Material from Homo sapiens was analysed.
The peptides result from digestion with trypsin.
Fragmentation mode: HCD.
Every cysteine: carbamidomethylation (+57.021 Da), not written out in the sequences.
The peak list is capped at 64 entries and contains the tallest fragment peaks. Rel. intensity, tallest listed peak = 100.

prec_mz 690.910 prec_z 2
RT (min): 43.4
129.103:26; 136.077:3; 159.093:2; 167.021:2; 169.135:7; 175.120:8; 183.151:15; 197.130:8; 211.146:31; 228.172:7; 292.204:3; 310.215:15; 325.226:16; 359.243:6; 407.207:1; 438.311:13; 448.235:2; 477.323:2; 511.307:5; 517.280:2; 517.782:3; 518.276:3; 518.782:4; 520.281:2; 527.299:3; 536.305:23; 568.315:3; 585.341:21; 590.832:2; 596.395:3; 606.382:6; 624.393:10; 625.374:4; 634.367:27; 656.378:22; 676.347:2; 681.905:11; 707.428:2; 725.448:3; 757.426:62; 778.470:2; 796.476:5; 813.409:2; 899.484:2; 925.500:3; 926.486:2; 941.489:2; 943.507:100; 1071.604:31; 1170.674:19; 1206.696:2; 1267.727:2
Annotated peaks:
m/z 175.120: y1
m/z 359.243: y3
m/z 585.341: y5
m/z 656.378: y6
m/z 757.426: y7
m/z 943.507: y8
m/z 1071.604: y9
m/z 536.305: y9^2
m/z 1170.674: y10
m/z 1267.727: y11
m/z 634.367: y11^2
m/z 211.146: b2
m/z 310.215: b3
m/z 438.311: b4
m/z 624.393: b5
m/z 796.476: b7
m/z 1206.696: b11
m/z 568.315: y5-NH3
m/z 925.500: y8-H2O
m/z 926.486: y8-NH3
m/z 527.299: y9-H2O^2
m/z 292.204: b3-H2O
m/z 606.382: b5-H2O
m/z 707.428: b6-H2O
m/z 778.470: b7-H2O
m/z 183.151: a2
m/z 596.395: a5
m/z 681.905: parent-H2O^2
m/z 169.135: int. PV-CO
m/z 197.130: int. PV
m/z 228.172: int. VK
m/z 325.226: int. PVK
m/z 511.307: int. PVKW
m/z 159.093: imm W
Interpretation: LPVKWTAPEALR - 0.80 or LPVKWTAPEAIR - 0.15